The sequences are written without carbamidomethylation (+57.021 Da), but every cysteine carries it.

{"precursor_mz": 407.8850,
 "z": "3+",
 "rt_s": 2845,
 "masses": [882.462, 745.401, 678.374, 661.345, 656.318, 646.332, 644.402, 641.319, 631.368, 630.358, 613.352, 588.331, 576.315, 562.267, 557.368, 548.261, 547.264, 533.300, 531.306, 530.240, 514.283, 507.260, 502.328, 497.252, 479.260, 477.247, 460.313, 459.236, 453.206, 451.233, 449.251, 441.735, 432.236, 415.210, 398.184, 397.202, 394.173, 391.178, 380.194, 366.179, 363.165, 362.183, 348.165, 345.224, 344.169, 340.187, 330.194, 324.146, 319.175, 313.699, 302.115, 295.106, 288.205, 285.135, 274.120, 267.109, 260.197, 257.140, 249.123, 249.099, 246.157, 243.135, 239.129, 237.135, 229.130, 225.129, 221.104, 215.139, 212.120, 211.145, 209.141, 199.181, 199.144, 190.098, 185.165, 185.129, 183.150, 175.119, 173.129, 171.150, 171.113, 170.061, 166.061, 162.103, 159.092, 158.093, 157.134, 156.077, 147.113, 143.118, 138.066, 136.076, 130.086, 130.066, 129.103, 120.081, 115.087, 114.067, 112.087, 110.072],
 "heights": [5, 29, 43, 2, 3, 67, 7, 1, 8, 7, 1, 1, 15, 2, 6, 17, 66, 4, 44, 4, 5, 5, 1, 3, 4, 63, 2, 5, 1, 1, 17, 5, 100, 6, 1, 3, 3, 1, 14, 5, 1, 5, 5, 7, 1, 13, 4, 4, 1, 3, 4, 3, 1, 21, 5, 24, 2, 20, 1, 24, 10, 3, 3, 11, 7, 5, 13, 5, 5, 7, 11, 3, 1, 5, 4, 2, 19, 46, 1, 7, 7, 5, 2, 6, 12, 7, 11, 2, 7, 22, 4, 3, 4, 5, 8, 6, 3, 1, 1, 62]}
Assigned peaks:
- y1, 175.119
- y2, 246.157
- y3, 432.236
- y4, 547.264
- y5, 646.332
- y6, 745.401
- y7, 882.462
- y7++, 441.735
- b2, 211.145
- b3, 340.187
- b4, 477.247
- b4++, 239.129
- b5, 576.315
- y1-NH3, 158.093
- y2-NH3, 229.130
- y3-NH3, 415.210
- y4-NH3, 530.240
- y8-H2O++, 497.252
- b4-H2O, 459.236
- a2, 183.150
- a4, 449.251
- int. VV-CO, 171.150
- int. VV, 199.144
- int. HV-CO, 209.141
- int. LE-CO, 215.139
- int. HV, 237.135
- int. LE, 243.135
- int. EH-H2O, 249.099
- int. EH, 267.109
- int. DW-CO, 274.120
- int. DW, 302.115
- int. EHV-H2O, 348.165
- int. LEH-H2O, 362.183
- int. EHV, 366.179
- int. LEH, 380.194
- int. HVVD, 451.233
- int. LEHV, 479.260
- imm H, 110.072
- imm R-NH3, 112.087
- imm W, 159.092
Candidate sequences: {"PLEHVVDWAR": "99%"}
Cleavages seen: 8 of 9 | Measured neutral mass: 1220.633 Da

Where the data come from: Sample origin: Homo sapiens. Method used for fragmentation: HCD.